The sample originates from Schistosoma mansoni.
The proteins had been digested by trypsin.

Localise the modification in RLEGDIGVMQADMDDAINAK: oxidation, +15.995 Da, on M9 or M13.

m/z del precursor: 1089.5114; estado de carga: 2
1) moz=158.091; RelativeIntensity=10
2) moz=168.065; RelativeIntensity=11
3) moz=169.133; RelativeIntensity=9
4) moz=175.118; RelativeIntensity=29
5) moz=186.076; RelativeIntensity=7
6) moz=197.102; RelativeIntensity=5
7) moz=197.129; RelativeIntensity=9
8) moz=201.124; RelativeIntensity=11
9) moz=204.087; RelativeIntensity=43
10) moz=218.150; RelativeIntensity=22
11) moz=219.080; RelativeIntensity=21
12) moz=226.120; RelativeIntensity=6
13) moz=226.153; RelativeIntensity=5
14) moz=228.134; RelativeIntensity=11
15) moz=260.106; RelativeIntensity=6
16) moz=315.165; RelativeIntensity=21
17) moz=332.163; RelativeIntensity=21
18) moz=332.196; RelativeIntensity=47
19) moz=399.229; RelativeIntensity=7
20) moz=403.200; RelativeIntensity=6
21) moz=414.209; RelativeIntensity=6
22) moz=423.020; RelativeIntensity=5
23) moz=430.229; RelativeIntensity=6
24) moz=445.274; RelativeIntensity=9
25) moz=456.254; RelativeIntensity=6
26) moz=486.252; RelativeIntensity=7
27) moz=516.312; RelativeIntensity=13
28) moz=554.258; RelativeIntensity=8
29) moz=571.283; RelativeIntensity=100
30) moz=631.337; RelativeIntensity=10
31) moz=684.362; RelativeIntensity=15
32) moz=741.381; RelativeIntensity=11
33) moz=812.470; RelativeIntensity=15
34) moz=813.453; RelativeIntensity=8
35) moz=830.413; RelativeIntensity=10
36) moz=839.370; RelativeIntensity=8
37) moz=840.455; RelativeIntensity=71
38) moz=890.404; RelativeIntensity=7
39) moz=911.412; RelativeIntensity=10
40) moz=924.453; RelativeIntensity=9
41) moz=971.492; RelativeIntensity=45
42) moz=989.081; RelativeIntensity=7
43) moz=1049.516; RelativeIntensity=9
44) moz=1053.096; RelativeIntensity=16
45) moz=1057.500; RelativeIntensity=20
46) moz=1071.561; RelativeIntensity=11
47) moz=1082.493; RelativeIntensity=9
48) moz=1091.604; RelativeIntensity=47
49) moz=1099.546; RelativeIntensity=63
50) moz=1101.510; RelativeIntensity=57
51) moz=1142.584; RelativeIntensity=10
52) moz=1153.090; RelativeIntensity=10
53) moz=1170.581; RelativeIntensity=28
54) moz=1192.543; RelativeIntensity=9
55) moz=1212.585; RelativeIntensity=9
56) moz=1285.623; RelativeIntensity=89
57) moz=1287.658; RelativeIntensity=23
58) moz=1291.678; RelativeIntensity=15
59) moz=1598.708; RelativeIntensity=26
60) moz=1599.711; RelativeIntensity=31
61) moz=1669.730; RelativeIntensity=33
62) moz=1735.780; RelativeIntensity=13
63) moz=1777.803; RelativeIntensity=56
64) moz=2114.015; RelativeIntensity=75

M13 carries the modification: RLEGDIGVMQADM[+15.9949]DDAINAK. The ion evidence from b9 at 971.492, b10 at 1099.546 and b12 at 1285.623 matches a modified M13 and not a modification on M9.

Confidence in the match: near certain, 99%
Peaks accounted for:
y2-17 201.124
y2 218.150
internal-IN 228.134
internal-MQ 260.106
y3-17 315.165
y3 332.196
b3 399.229
y4 445.274
b4 456.254
y5 516.312
b5-17 554.258
b5 571.283
y6 631.337
b6 684.362
b7 741.381
b8 840.455
y17^2 890.404
b9 971.492
prec-64^2 1057.500
a10 1071.561
b10 1099.546
b11 1170.581
b12 1285.623
b15-64 1598.708
b15-64 M+1 1599.711
b16-64 1669.730